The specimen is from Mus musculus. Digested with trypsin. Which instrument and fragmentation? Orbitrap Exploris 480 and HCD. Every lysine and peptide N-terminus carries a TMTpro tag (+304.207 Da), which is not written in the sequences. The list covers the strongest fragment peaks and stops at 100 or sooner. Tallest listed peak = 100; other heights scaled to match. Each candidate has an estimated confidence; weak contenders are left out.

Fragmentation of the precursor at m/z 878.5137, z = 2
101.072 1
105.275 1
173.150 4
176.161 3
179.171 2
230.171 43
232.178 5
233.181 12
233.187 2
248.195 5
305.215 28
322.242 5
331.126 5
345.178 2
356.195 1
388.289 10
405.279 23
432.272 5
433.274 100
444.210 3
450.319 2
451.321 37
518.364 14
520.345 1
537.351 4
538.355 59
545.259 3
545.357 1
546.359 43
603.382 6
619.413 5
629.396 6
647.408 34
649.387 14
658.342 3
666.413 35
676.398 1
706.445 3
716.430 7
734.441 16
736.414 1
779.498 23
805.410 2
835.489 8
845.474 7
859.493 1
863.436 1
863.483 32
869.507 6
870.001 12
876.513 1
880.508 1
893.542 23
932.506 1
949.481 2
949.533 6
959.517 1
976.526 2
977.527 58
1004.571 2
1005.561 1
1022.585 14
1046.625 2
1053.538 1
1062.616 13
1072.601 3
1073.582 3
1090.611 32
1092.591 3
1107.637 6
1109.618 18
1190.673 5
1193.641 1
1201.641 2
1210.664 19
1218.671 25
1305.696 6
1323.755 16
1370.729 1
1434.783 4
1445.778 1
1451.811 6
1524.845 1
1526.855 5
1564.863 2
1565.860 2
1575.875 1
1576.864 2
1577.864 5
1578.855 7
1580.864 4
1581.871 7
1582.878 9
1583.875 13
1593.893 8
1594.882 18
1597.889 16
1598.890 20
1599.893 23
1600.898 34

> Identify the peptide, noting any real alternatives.
QLTSENLQSK
Probability: 0.99

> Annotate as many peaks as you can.
451.321 [y1], 538.355 [y2], 666.413 [y3], 779.498 [y4], 893.542 [y5], 1022.585 [y6], 1109.618 [y7], 1210.664 [y8], 1323.755 [y9], 433.274 [b1], 546.359 [b2], 647.408 [b3], 734.441 [b4], 863.483 [b5], 977.527 [b6], 1090.611 [b7], 1218.671 [b8], 1305.696 [b9], 520.345 [y2-H2O], 649.387 [y3-NH3], 876.513 [y5-NH3], 1004.571 [y6-H2O], 1005.561 [y6-NH3], 1092.591 [y7-NH3], 1193.641 [y8-NH3], 629.396 [b3-H2O], 716.430 [b4-H2O], 845.474 [b5-H2O], 959.517 [b6-H2O], 1072.601 [b7-H2O], 1073.582 [b7-NH3], 1201.641 [b8-NH3], 405.279 [a1], 518.364 [a2], 619.413 [a3], 706.445 [a4], 835.489 [a5], 949.533 [a6], 1062.616 [a7], 1190.673 [a8], 869.507 [p-H2O²⁺], 870.001 [p-NH3²⁺], 331.126 [internal-SEN], 356.195 [internal-NLQ], 444.210 [internal-SENL], 101.072 [imm(Q)], 305.215 [intact tag]

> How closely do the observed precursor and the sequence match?
Theoretical m/z = 878.5085, thus error = +6.0 ppm.